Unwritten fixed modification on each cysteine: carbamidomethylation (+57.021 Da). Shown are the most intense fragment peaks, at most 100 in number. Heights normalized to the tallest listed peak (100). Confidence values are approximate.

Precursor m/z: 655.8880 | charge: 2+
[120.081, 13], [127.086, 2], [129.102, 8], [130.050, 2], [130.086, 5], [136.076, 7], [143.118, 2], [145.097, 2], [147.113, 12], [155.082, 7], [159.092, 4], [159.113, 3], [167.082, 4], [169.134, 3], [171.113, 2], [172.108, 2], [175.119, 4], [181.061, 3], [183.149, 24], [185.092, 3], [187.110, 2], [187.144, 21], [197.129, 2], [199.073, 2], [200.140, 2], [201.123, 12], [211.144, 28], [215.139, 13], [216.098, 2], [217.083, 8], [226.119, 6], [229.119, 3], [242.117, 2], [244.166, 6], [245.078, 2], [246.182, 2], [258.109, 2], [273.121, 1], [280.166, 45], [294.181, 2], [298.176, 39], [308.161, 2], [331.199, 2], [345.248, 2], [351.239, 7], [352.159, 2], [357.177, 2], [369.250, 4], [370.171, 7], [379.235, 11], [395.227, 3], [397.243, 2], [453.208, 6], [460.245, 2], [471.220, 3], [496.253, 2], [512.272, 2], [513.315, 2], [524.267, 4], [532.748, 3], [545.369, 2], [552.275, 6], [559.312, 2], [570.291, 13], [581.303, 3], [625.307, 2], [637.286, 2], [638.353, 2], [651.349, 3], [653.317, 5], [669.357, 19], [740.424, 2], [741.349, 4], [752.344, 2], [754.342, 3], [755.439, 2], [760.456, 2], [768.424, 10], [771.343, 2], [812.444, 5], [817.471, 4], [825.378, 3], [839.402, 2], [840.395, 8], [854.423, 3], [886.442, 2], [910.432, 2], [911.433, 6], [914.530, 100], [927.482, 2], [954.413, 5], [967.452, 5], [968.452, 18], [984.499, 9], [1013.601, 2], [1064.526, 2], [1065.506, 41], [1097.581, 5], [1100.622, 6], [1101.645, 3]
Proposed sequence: [+26.0157]-LASVPGSQTVVVK [90%]
Theoretical neutral mass: 1309.7606 Da; Intensity explained: 50%; Backbone bonds with an ion: 10 of 12; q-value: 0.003; Protein match: Podocalyxin (PODXL, O00592); Protein positions: 399-411; Protein's organism: Homo sapiens; Neutral mass: 1309.761 Da; Stretches of unproven order: L1-A2, T9-V10
Interpreted peaks: PG-CO internal 127.086 | y1-H2O 129.102 | y1-NH3 130.086 | y1 147.113 | PG internal 155.082 | VP-CO internal 169.134 | a2 183.149 | VP internal 197.129 | TV internal 201.123 | b2 211.144 | SQ internal 216.098 | y2 246.182 | GSQ internal 273.121 | b3-H2O 280.166 | b3 298.176 | y3 345.248 | a4 369.250 | PGSQ internal 370.171 | b4-H2O 379.235 | b4 397.243 | PGSQT internal 471.220 | y5 545.369 | PGSQTV internal 570.291 | b7 638.353 | y7 760.456 | y8 817.471 | y9 914.530 | y10 1013.601 | y11 1100.622

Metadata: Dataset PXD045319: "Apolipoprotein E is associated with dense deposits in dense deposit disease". This sample is of Homo sapiens origin. Experimental condition: material: laser-microdissected glomeruli (FFPE kidney biopsy). The protease here was trypsin.